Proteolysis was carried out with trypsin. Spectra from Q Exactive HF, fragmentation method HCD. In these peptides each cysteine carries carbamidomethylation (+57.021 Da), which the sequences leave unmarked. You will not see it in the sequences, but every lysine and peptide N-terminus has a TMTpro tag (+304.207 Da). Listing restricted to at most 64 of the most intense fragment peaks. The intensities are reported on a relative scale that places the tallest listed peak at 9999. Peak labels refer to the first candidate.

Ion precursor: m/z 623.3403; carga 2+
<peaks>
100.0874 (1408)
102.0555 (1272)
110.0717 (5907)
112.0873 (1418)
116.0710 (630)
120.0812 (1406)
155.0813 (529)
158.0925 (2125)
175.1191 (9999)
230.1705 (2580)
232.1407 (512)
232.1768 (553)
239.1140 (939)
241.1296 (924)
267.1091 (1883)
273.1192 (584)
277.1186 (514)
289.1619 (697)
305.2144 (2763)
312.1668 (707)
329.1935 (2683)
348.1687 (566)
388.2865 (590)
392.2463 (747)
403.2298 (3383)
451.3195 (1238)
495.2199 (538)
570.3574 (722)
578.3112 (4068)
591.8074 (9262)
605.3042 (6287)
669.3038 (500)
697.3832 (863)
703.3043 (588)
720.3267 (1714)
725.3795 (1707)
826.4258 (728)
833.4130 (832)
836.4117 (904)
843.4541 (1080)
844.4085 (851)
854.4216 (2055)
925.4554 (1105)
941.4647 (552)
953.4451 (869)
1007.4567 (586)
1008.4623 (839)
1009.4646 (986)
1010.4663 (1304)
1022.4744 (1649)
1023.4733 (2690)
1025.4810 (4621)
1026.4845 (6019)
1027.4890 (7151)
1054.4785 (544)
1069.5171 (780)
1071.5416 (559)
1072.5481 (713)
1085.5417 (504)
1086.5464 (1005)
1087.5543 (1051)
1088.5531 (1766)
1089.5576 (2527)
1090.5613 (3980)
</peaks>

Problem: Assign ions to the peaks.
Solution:
  175.12 y1
  403.23 y3
  844.41 y8
  570.36 b3
  843.45 b6
  158.09 y1-NH3
  273.12 y2-NH3
  112.09 R-NH3 immonium
  305.21 whole tag

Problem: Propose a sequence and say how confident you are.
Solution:
1. PPATGDIDR [95%]

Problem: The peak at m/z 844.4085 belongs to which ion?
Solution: The ion y8 accounts for m/z 844.4085: the last 8 residues (PATGDIDR), charge 1+.

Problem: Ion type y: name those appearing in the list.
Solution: y1, y3 and y8.

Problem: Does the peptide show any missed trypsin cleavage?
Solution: There are none.

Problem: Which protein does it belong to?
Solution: Serine/threonine-protein phosphatase PP2A-5 catalytic subunit (PP2A5, O04951), residues 2 to 10.